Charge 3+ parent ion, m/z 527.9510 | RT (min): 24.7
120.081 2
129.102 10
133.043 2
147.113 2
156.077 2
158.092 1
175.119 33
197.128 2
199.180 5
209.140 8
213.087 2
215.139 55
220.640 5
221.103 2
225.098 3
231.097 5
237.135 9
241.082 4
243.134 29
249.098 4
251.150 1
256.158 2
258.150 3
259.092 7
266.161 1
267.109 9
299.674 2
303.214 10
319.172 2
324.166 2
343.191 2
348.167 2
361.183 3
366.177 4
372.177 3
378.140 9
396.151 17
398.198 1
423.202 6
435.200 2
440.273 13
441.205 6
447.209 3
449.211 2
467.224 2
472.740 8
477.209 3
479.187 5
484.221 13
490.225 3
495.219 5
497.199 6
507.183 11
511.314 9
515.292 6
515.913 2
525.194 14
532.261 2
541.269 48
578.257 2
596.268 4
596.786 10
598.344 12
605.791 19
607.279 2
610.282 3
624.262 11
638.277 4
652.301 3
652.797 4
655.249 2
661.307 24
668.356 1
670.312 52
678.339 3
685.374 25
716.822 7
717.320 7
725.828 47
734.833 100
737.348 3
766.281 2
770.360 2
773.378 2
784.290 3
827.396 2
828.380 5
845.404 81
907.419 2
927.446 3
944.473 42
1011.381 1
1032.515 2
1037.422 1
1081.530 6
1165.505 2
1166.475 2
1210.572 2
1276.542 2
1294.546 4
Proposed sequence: LISHVMKEEPVGSR [strong]
Modifications: none | Molecular formula: C68H116N20O21S | Intensity explained: 6% | Bond coverage: 6 of 13 | Measured neutral mass: 1580.831 Da | Order not fixed by the main ion series: S3-V5, M6-K7, P10-V11, G12-S13
Fragment annotation: y1 at 175.119, y3 at 319.172, y5 at 515.292, y5++ at 258.150, y7 at 773.378, y9 at 1032.515, y12++ at 678.339, y1-NH3 at 158.092, a2 at 199.180

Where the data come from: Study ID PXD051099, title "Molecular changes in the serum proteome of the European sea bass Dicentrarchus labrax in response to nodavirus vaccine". Species: Dicentrarchus labrax. Recorded for this sample: material: blood serum. Digest: trypsin. Run on Orbitrap Exploris 480.